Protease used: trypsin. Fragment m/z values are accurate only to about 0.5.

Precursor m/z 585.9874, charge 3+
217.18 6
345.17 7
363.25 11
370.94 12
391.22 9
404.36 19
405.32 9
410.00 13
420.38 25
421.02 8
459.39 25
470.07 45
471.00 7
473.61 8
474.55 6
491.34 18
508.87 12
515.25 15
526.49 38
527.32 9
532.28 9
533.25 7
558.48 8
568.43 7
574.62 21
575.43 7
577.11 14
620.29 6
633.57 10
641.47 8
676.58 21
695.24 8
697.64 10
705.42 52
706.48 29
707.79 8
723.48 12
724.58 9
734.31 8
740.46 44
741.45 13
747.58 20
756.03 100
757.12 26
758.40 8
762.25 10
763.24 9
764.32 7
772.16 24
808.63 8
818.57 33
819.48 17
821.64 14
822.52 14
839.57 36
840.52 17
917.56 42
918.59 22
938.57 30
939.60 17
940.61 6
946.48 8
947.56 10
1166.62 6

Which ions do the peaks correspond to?
363.25 → y3 +ESK
491.34 → y4 +Q
705.42 → y6 +DV
818.57 → y7 +L
410.00 → y7²⁺
917.56 → y8 +V
459.39 → y8²⁺
508.87 → y9²⁺ +V
558.48 → y10²⁺ +V
641.47 → b6
740.46 → b7 +V
370.94 → b7²⁺
839.57 → b8 +V
420.38 → b8²⁺
938.57 → b9 +V
470.07 → b9²⁺
526.49 → b10²⁺ +L
1166.62 → b11 +D
633.57 → b12²⁺ +V
697.64 → b13²⁺ +Q
762.25 → b14²⁺ +E
217.18 → y2-NH3
345.17 → y3-H2O
723.48 → b7-NH3
706.48 → y6+i
741.45 → b7+i
819.48 → y7+i
840.52 → b8+i
918.59 → y8+i
939.60 → b9+i

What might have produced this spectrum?
LGQEVNVVVLDVQESK
Estimated probability: 99%